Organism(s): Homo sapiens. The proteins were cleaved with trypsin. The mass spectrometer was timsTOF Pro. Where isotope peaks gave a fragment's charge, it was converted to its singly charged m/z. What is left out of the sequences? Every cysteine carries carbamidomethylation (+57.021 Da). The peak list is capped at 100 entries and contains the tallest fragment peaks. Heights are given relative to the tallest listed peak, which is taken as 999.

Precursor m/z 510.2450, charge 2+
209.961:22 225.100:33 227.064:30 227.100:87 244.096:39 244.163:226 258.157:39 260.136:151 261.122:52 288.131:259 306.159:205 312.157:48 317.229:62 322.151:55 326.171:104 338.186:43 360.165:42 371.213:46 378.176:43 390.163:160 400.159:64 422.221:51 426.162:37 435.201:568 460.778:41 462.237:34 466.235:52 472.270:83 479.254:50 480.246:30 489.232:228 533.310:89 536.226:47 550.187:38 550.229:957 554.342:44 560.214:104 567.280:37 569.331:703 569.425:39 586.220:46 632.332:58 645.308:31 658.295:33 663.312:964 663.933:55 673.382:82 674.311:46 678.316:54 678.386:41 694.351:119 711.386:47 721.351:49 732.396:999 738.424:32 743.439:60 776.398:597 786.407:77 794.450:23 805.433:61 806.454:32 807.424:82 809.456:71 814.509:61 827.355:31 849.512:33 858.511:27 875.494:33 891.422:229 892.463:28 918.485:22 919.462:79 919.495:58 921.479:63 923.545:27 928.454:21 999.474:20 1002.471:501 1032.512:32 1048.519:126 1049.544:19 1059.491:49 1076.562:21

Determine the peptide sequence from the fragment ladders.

With m/z 510.2450 and charge 2+, the precursor has a neutral mass of 1018.475 Da.

y ladder as read from the C-terminus, with water plus a proton (19.018) as the base:
y2 306.159: +287.141 = maybe M + R, or T + W; order not shown
y3 435.201: +129.042 = E
y4 550.229: +115.028 = D
y5 663.312: +113.083 = L/I
y6 776.398: +113.086 = L/I
y7 891.422: +115.024 = D
Last y ion to whole peptide (MH+): 128.06 = Q

What the steps support is QDLLDE<gap 287.141>; they leave the rest open. L is written for L/I.

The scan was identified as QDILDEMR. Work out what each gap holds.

287.141 = MR (calculated 287.142)
Calculated mass 1018.475 Da; observed 1018.475 Da.

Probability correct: 0.99
Peaks accounted for:
  227.064 b2-NH3+
  244.096 b2+
  306.159 y2+
  435.201 y3+
  550.229 y4+
  567.280 b5-H2O+
  645.308 y5-H2O+
  663.312 y5+
  776.398 y6+
  827.355 b7-H2O+
  891.422 y7+